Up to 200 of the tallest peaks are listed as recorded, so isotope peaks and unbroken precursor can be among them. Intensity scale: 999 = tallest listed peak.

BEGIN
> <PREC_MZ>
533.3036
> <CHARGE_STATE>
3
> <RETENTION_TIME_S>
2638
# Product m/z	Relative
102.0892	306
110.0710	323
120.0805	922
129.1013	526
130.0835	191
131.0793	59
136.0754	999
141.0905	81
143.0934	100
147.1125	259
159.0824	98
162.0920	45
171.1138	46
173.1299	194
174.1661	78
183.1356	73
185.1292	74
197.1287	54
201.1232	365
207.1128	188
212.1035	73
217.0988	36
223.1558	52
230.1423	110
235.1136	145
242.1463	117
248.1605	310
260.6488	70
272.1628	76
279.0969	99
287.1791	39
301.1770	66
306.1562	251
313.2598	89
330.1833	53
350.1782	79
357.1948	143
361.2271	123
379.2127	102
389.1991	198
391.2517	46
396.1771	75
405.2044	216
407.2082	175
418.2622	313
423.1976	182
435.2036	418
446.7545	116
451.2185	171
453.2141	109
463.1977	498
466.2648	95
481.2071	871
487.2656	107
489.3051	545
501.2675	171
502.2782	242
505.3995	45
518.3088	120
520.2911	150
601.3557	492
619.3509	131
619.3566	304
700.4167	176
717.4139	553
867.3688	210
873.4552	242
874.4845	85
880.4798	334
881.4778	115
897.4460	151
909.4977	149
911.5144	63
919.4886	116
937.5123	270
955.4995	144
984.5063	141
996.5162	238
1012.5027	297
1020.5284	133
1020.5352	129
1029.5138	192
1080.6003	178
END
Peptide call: VPAHLTVYDIAGLTK 99%
Share of listed intensity explained: 37% | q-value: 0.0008
Peak identities: 136.0754 = immonium Y, 717.4139 = y7, 489.3051 = y5, 129.1013 = y1-H2O, 201.1232 = y4-NH3^2, 880.4798 = y8, 110.0710 = immonium H, 418.2622 = y4, 248.1605 = y2, 619.3566 = b6, 147.1125 = y1, 306.1562 = internal-PAH, 996.5162 = b9, 1080.6003 = y10, 700.4167 = b7-H2O, 520.2911 = internal-PAHLT, 518.3088 = b5, 881.4778 = y8 isotope, 272.1628 = internal-GLT, 301.1770 = b6-H2O^2, 197.1287 = b2

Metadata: The proteins underwent trypsin digestion.